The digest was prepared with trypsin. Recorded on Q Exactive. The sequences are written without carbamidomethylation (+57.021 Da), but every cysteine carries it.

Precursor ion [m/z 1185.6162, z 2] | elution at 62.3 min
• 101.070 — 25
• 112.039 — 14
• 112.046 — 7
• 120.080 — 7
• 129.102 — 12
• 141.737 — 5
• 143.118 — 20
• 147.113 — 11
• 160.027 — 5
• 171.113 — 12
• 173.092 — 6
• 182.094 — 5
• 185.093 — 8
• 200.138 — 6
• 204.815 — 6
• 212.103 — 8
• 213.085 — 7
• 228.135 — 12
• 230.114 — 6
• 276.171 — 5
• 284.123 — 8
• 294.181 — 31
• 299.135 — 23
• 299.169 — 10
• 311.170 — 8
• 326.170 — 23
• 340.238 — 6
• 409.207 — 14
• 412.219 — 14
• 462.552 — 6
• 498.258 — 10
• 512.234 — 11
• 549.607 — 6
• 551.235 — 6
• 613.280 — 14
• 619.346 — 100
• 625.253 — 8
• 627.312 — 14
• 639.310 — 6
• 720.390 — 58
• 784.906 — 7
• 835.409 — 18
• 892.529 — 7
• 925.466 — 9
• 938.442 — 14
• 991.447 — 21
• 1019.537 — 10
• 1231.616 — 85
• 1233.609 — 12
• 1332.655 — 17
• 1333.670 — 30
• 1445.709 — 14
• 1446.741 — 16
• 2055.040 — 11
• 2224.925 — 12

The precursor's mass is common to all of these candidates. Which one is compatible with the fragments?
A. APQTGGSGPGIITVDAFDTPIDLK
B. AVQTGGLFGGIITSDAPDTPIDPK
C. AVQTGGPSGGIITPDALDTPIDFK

Option: C; peptide: AVQTGGPSGGIITPDALDTPIDFK.

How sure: 0.99
Peak identities:
* 147.113 = y1
* 294.181 = y2
* 409.207 = y3
* 619.346 = y5
* 720.390 = y6
* 835.409 = y7
* 1019.537 = y9
* 1231.616 = y11
* 1332.655 = y12
* 171.113 = b2
* 299.169 = b3
* 925.466 = b11
* 129.102 = y1-H2O
* 276.171 = y2-H2O
* 2055.040 = y21-NH3
* 1333.670 = b15-H2O
* 143.118 = a2
* 185.093 = PS internal
* 200.138 = VQ-CO internal
* 212.103 = GGP internal
* 213.085 = PD internal
* 228.135 = VQ internal
* 230.114 = QT internal
* 284.123 = PDA internal
* 299.135 = GGPS internal
* 326.170 = PID internal
* 412.219 = PSGGI internal
* 512.234 = PDALD internal
* 613.280 = PDALDT internal
* 101.070 = imm(Q)
* 120.080 = imm(F)